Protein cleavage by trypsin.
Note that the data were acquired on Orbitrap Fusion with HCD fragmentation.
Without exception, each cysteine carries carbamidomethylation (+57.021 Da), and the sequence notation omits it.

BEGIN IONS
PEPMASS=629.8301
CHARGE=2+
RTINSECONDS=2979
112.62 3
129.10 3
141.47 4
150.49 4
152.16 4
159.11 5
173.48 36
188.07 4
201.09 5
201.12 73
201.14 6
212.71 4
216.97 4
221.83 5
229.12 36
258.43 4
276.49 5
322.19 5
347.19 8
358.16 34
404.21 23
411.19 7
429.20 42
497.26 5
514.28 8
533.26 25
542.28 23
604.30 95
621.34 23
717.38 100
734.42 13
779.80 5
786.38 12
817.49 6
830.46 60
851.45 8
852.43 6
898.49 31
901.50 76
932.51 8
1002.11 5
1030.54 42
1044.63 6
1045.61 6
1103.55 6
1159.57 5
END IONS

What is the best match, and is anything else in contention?
DLEALIAEGAEK (0.99)

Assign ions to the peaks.
129.10 [y1-H2O], 201.09 [int(EA)], 201.12 [a2], 229.12 [b2], 347.19 [y3], 358.16 [b3], 404.21 [y4], 411.19 [b4-H2O], 429.20 [b4], 533.26 [y5], 542.28 [b5], 604.30 [y6], 717.38 [y7], 830.46 [y8], 901.50 [y9], 1030.54 [y10]

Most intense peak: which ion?
Ion: y7. m/z: 717.38. Corresponds to the last 7 residues (IAEGAEK), charge 1+.

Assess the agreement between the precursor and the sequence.
The computed m/z is 629.8299; the error is therefore +0.3 ppm.

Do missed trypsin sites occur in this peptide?
No site was missed.